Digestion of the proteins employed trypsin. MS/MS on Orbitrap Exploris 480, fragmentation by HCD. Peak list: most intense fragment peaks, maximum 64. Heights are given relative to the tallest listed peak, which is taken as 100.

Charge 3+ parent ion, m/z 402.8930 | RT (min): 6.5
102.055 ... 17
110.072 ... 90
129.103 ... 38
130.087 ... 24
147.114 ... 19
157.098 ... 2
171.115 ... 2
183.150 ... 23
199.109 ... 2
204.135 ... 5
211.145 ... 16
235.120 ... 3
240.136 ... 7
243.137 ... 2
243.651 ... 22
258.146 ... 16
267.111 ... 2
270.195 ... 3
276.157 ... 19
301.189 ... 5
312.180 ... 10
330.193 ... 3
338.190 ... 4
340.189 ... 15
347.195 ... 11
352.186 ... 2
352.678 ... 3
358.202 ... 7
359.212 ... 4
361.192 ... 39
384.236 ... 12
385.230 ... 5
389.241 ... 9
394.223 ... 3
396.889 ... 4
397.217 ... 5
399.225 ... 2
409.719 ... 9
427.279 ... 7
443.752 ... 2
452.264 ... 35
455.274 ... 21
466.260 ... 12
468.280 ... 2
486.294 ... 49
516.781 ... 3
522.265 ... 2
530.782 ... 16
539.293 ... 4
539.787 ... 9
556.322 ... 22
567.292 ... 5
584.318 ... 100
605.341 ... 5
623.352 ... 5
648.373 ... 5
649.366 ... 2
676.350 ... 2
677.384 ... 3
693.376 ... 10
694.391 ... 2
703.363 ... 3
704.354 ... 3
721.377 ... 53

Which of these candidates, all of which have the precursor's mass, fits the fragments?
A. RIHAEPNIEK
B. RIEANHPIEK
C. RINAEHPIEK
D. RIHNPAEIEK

C

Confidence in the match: high, 99%
What each peak is: y1 147.114 | y2 276.157 | y3 389.241 | y4 486.294 | y4²⁺ 243.651 | y5 623.352 | y5²⁺ 312.180 | b2 270.195 | b3 384.236 | b4 455.274 | b5 584.318 | b6 721.377 | b6²⁺ 361.192 | b7²⁺ 409.719 | b8²⁺ 466.260 | b9²⁺ 530.782 | y1-H2O 129.103 | y1-NH3 130.087 | y2-H2O 258.146 | y4-H2O 468.280 | y5-H2O 605.341 | y9-H2O²⁺ 516.781 | b5-NH3 567.292 | b6-H2O 703.363 | b6-NH3 704.354 | b6-H2O²⁺ 352.186 | b6-NH3²⁺ 352.678 | b9-NH3²⁺ 522.265 | a4 427.279 | a5 556.322 | parent-H2O³⁺ 396.889 | parent-NH3³⁺ 397.217 | internal PI-CO 183.150 | internal PI 211.145 | internal HP 235.120 | internal IE 243.137 | internal EH 267.111 | internal PIE 340.189 | imm E 102.055 | imm H 110.072